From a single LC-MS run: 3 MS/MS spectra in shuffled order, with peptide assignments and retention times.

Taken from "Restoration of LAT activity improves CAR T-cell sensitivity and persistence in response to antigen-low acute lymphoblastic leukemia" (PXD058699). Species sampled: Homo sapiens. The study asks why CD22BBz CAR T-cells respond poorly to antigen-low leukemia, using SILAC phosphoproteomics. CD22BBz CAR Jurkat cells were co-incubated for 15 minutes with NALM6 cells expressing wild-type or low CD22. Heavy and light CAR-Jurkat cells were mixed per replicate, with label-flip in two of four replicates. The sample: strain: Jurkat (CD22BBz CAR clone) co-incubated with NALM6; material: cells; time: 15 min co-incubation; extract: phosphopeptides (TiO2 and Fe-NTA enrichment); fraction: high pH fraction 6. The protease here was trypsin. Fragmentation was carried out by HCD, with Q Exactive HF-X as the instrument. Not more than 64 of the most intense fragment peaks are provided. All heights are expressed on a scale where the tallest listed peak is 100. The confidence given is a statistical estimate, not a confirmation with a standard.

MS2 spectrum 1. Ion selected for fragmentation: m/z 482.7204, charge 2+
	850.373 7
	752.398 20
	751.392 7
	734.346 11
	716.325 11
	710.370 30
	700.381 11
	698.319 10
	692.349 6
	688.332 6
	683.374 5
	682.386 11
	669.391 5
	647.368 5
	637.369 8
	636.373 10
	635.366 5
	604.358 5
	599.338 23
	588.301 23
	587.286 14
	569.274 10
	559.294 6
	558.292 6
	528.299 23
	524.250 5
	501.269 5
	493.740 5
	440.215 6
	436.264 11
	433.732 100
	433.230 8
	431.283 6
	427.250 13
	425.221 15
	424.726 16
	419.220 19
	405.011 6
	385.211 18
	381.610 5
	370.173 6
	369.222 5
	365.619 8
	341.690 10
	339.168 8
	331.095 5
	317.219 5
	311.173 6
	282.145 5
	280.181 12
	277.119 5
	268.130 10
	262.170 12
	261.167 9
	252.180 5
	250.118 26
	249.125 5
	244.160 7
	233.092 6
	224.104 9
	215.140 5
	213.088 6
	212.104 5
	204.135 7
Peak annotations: 433.732 = precursor-H3PO4++; 599.338 = y5; 528.299 = y4; 587.286 = b6-H3PO4; 427.250 = y3; 262.170 = y2-H2O; 280.181 = y2; 716.325 = b7-H3PO4; 700.381 = y6; 268.130 = b3-H3PO4; 341.690 = y6-H2O++; 339.168 = b4-H3PO4; 440.215 = b5-H3PO4
Proposed peptide: S(+79.97)PTATFEK(+4.03)
Assignment confidence: 98%
Elution time: 27.3 minutes

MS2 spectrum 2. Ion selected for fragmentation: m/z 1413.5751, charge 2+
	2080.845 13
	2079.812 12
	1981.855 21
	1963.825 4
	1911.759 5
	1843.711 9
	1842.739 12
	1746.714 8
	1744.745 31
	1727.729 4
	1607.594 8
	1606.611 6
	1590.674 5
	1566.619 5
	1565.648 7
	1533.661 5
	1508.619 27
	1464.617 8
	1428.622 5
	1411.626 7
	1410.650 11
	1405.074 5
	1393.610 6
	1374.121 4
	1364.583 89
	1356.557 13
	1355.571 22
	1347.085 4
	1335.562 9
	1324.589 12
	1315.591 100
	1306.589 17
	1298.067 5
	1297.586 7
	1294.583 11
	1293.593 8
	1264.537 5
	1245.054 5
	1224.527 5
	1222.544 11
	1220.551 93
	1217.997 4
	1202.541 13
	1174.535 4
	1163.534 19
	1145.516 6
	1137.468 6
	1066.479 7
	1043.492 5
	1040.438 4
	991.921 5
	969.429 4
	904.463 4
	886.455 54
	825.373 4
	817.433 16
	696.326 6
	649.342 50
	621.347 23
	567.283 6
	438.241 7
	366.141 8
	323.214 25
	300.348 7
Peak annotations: 1220.551 = y12; 1364.583 = precursor-H3PO4++; 886.455 = b11-H3PO4; 649.342 = b8; 1744.745 = y18-H3PO4; 1508.619 = b17-H3PO4; 323.214 = y3; 621.347 = a8; 1163.534 = y11; 817.433 = b10; 1202.541 = y12-H2O; 1842.739 = y18; 2079.812 = y21-H3PO4; 1335.562 = y13; 1464.617 = y14; 438.241 = y4; 1565.648 = b18-H3PO4; 1066.479 = y10; 1137.468 = y23-H3PO4++; 696.326 = y6; 1145.516 = y11-H2O; 1606.611 = b17; 1393.610 = b16-H3PO4; 567.283 = y5; 1264.537 = b15-H3PO4; 1590.674 = y16-H3PO4; 1405.074 = precursor-NH3++; 1911.759 = y19-H3PO4; 1533.661 = y15-H3PO4; 969.429 = y9; 825.373 = y7
Proposed peptide: AAAAGLGHPAS(+79.97)PGGS(+79.97)EDGPPGSEEEDAAR(+6.02)
Assignment confidence: 99%
Elution time: 55.7 minutes

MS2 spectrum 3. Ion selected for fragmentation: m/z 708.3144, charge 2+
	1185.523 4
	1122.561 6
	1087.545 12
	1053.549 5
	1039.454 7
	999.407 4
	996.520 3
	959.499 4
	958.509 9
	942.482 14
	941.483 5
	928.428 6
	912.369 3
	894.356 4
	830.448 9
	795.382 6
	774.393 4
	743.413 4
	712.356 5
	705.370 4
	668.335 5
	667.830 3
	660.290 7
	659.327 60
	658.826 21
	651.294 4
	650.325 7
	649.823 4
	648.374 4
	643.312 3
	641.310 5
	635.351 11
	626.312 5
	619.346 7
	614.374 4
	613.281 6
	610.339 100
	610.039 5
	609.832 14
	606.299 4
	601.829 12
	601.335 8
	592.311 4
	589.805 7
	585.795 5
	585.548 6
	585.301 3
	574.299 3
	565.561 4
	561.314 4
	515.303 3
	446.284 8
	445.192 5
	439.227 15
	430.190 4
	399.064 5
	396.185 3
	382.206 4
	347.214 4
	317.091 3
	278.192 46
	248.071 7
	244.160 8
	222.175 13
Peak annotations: 659.327 = precursor-H3PO4++; 278.192 = y2; 446.284 = y4-H3PO4; 244.160 = b2-H2O; 613.281 = y5-H3PO4; 928.428 = y8-H3PO4; 712.356 = y6-H3PO4; 445.192 = y3; 347.214 = y3-H3PO4; 606.299 = b5; 705.370 = b6; 1185.523 = y10-H3PO4; 774.393 = b7-H3PO4
Proposed peptide: K(+4.03)EQSEVS(+79.97)VS(+79.97)PR(+6.02)
Assignment confidence: 99%
Elution time: 23.9 minutes